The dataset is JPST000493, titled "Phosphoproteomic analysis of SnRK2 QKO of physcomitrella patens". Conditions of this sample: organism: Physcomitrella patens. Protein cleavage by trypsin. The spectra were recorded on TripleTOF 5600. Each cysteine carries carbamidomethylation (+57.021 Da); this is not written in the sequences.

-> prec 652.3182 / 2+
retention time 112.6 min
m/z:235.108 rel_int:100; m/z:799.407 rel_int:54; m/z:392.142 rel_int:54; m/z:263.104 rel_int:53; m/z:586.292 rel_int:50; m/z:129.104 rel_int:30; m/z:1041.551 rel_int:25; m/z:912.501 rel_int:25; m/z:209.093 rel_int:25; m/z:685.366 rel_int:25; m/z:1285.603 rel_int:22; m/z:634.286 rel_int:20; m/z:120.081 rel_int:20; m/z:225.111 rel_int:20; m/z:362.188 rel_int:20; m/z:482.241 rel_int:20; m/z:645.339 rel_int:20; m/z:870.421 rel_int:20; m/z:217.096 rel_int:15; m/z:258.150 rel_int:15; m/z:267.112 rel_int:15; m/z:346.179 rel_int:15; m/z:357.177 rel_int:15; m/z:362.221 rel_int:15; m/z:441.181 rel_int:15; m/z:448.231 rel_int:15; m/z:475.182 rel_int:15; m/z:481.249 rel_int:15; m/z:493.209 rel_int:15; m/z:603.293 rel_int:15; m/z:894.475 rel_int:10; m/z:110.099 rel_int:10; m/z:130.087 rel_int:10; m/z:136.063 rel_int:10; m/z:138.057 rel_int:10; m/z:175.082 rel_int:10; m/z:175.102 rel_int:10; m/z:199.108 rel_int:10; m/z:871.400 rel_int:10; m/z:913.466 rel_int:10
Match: DFELNVSHSQK [very strong]
Calculated mass: 1302.6204 Da
Neutral mass: 1302.622 Da
Specificity: one end was not made by the enzyme
Residues the ladder does not order: D1-F2, S7-K11
Ion assignments: {"235.108": "a2", "799.407": "y7", "392.142": "b3", "263.104": "b2", "586.292": "y5", "129.104": "y1-H2O", "1041.551": "y9", "912.501": "y8", "685.366": "y6", "120.081": "immonium F", "482.241": "y4-NH3", "258.150": "y2-NH3", "357.177": "int ELN", "448.231": "y8-NH3 2+", "481.249": "y4-H2O", "894.475": "y8-H2O", "130.087": "y1-NH3"}